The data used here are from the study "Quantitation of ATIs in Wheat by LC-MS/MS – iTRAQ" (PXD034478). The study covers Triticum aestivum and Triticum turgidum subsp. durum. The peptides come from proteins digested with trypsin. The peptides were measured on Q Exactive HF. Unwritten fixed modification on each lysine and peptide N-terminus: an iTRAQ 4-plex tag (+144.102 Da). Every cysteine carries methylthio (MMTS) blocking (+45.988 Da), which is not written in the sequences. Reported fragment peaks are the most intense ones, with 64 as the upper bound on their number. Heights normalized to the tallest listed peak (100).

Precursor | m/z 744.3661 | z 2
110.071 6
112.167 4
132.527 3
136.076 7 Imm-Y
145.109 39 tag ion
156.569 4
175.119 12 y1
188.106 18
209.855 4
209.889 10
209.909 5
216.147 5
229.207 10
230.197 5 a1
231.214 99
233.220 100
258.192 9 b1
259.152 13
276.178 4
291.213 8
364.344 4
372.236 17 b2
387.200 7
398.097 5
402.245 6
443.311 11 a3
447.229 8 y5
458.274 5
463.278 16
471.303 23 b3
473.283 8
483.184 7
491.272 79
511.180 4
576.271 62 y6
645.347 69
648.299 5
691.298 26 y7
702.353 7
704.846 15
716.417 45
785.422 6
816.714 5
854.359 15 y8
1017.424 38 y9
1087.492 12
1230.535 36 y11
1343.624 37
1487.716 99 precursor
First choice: INVYYN[Deamidated]EASGGR 99%
Modifications: deamidation on N6 | Calculated monoisotopic mass: 1486.7174 Da | Explained intensity: 39% | Cleavages seen: 8 of 11 | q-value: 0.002 | Measured neutral mass: 1486.718 Da